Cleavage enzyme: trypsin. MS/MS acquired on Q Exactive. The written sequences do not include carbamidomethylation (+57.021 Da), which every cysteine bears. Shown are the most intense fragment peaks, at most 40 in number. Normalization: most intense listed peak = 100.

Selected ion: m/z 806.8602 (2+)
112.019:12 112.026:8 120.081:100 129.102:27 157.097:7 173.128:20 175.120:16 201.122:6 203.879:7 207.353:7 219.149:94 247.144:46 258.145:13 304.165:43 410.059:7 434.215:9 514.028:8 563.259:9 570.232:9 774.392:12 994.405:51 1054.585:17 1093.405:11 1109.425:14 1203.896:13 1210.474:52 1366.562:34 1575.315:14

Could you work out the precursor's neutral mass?
1611.706 Da, which is the difference m/z − 1.00728 multiplied by 2.

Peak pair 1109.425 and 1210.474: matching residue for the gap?
The interval measures 101.049 and matches threonine (T), residue mass 101.048.

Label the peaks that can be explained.
120.081 = immonium F | 129.102 = internal-VG-28 | 157.097 = internal-VG | 173.128 = internal-VT-28 | 175.120 = y1 | 201.122 = internal-VT | 219.149 = a2 | 247.144 = b2 | 258.145 = internal-GVT | 304.165 = b3 | 434.215 = y4 | 563.259 = y5 | 994.405 = y9 | 1109.425 = y10 | 1210.474 = y11 | 1366.562 = y13

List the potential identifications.
FVGVTDGNMEEGAMR
Probability: 0.99
Also possible: none found

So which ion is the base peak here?
Assignment for m/z 120.081: immonium F, i.e. the immonium ion of phenylalanine.

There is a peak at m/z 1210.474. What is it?
Ion y11 is the peak at m/z 1210.474: the last 11 residues (TDGNMEEGAMR), charge 1+.

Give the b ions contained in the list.
b2 and b3.

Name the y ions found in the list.
y1, y4, y5, y9, y10, y11 and y13.